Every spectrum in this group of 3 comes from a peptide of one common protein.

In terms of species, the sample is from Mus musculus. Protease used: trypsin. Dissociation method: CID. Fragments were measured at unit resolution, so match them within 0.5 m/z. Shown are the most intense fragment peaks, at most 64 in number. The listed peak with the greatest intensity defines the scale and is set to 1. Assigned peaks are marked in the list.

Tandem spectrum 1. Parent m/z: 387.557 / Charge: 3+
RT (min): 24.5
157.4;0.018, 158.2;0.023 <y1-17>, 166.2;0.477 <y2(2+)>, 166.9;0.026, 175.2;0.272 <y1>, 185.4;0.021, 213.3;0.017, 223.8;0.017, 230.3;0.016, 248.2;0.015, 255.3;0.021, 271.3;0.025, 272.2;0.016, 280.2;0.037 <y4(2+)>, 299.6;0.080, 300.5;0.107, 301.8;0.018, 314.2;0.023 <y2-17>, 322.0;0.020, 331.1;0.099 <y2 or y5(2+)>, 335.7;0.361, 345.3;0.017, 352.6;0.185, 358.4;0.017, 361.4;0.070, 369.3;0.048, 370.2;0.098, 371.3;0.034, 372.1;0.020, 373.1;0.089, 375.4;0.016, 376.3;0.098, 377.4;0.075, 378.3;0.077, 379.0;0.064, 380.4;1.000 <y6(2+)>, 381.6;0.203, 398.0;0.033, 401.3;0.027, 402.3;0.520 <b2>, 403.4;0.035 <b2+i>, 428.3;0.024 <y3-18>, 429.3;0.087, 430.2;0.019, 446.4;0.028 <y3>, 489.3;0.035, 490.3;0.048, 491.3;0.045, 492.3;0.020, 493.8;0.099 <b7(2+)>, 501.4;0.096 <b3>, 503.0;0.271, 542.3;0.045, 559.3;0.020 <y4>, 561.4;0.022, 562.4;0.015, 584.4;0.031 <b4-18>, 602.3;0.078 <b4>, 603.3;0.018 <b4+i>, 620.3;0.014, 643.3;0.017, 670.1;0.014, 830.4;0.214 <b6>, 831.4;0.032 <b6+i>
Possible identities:
1. (tmt)-GDVTIDRR: 99%

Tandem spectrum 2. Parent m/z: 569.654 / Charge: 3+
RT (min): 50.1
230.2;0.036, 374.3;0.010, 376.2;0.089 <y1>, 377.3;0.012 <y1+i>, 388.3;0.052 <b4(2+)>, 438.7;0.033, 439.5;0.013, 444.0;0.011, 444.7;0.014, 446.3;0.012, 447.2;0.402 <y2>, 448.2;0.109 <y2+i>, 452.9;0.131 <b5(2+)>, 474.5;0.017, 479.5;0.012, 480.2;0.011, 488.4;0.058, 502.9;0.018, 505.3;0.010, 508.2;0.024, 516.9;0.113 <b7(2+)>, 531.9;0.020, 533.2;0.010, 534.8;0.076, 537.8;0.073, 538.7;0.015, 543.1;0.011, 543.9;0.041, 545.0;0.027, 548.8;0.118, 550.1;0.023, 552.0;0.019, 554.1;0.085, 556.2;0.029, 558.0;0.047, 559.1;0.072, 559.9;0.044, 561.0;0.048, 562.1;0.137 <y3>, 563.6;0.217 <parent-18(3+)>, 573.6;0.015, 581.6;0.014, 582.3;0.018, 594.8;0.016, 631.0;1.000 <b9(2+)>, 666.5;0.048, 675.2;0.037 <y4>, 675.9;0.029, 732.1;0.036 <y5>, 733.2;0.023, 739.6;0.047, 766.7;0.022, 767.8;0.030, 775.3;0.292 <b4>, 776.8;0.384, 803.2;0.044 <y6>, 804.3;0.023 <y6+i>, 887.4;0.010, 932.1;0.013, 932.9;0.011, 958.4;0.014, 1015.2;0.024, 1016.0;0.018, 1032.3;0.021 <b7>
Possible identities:
1. (tmt)-YRPEEAGIDAK(tmt): 99%

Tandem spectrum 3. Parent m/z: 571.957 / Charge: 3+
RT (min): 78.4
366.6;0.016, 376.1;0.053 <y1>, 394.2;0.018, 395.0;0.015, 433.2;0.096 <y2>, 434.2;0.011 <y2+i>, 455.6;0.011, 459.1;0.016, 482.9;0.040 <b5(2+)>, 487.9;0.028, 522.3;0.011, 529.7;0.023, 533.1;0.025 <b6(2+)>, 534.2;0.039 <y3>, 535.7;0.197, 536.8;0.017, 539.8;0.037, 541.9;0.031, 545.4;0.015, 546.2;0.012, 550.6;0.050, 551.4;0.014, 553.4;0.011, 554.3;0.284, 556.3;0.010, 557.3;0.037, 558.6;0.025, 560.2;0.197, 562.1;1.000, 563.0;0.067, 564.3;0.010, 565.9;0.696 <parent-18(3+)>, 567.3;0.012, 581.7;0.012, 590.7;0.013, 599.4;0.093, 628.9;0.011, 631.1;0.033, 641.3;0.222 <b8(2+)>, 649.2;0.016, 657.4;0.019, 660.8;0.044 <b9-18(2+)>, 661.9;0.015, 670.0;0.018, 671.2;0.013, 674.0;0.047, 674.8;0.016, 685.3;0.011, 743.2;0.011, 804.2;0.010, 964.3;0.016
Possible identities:
1. (tmt)-TYYFC(cam)TDTGK(tmt): 99%

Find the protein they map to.
Pleckstrin homology domain containing, family A member 5 (Plekha5, E9Q6H8).

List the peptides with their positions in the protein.
TYYFCTDTGK (246-255), GDVTIDRR (579-586), YRPEEAGIDAK (731-741).

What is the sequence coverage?
29 of the 1269 residues, or 2%.